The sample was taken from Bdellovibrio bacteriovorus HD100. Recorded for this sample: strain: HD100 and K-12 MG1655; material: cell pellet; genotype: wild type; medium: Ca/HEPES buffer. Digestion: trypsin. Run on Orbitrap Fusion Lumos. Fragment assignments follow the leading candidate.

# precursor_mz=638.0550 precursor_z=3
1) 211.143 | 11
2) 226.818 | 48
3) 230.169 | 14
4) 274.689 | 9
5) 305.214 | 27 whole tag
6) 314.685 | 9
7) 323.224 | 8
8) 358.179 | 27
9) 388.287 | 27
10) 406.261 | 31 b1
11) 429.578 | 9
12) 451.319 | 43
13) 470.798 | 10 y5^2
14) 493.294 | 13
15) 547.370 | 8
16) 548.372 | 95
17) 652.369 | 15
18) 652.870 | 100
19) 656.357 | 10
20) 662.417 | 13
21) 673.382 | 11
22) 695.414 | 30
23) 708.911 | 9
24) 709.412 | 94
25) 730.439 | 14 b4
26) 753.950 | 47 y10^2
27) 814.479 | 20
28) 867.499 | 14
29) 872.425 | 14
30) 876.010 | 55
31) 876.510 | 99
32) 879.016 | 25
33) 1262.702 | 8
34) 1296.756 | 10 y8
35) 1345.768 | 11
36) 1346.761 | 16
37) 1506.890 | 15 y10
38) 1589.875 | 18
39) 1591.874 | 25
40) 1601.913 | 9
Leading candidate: (+304.21)-TPLNLEVSFK(+304.21)R (90%)
PTMs: a TMTpro tag on the N-terminus and a TMTpro tag on K10 | Chemical formula: C75[13C]14H148N18[15N]4O23 | Calculated mass: 1911.1439 Da | Cleavages seen: 4 of 10 | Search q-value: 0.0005 | From protein: PilZ domain-containing protein (Bd0064, Q6MRL3) | Residues: 12-22 | Species: Bdellovibrio bacteriovorus | Measured neutral mass: 1911.143 Da